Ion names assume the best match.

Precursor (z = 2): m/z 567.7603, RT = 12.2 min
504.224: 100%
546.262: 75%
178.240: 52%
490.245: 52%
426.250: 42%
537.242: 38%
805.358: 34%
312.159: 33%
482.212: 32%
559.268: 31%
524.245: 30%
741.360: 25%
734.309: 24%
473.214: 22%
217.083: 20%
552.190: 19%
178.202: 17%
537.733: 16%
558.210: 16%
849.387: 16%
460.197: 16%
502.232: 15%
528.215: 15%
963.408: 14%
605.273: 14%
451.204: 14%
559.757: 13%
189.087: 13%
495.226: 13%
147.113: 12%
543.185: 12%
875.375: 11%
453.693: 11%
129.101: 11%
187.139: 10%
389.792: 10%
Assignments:
490.245  y4
605.273  y5 +D
734.309  y6 +E
805.358  y7 +A
217.083  b2 +DT
426.250  y4-CH4SO
473.214  y4-NH3
451.204  y8-NH3²⁺
312.159  b3-H2O
189.087  a2
Candidate: DTLAEDPAM(+15.99)R [confident, 99%]
Molecular formula: C45H75N13O19S
Calculated mass: 1133.5023 Da
Explained intensity: 30%
Cleavages seen: 5 of 9
Neutral mass: 1133.506 Da
Order taken from the database: D1-T2, P7-R10

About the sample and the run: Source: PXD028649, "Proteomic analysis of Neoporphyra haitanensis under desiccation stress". organism=Pyropia haitanensis. The study asks how the intertidal red alga Neoporphyra haitanensis responds at the protein level to desiccation and rehydration cycling. Thalli were air-dried to set relative water contents and then rehydrated. These runs compare fully hydrated thalli with thalli dried to 5% relative water content, using label-free proteomics. Sample conditions: material: thalli; treatment: hydrated (control). Protease: trypsin. Acquisition: HCD on Orbitrap Fusion Lumos.